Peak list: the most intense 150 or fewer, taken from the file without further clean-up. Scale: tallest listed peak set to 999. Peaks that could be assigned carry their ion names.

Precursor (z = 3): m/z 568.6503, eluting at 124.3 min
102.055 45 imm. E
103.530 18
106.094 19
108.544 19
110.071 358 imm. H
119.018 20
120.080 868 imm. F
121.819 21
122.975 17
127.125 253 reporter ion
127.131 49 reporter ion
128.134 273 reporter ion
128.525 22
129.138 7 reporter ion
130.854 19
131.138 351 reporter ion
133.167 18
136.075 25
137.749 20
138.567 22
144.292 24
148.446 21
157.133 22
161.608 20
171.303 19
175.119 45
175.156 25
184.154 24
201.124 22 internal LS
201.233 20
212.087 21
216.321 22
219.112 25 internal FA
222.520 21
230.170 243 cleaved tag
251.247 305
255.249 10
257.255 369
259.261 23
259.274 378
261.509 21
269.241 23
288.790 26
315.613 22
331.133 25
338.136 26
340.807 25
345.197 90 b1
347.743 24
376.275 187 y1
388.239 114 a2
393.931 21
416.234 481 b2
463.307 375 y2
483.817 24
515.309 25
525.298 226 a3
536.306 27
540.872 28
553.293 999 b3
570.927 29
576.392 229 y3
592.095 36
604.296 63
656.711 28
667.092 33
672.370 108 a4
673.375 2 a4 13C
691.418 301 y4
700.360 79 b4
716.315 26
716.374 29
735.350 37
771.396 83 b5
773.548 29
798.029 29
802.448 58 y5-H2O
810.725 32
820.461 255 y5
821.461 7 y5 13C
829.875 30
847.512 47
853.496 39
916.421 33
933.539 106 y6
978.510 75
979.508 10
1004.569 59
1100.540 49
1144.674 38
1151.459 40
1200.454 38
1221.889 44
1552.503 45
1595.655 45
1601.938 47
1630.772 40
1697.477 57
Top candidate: (tmt)-DAHFALEDLSK(tmt), probability 99%
Calculated monoisotopic mass: 1702.9296 Da
Explained intensity: 67%
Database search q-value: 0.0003
Measured neutral mass: 1702.929 Da
Order taken from the database: none

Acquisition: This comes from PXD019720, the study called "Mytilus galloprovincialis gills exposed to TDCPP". Taxon: Mytilus galloprovincialis. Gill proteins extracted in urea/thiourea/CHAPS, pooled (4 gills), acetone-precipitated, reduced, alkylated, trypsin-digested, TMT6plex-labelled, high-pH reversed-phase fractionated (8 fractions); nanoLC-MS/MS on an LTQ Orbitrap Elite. Sample details: run type: fraction series; material: gills; mixed conditions: control, solvent control (acetone) and TDCPP 10 µg/L at 7 and 28 days; extract: high pH reversed-phase peptide fraction; fraction: fraction 4. Protein cleavage by trypsin. Measured on LTQ Orbitrap Elite.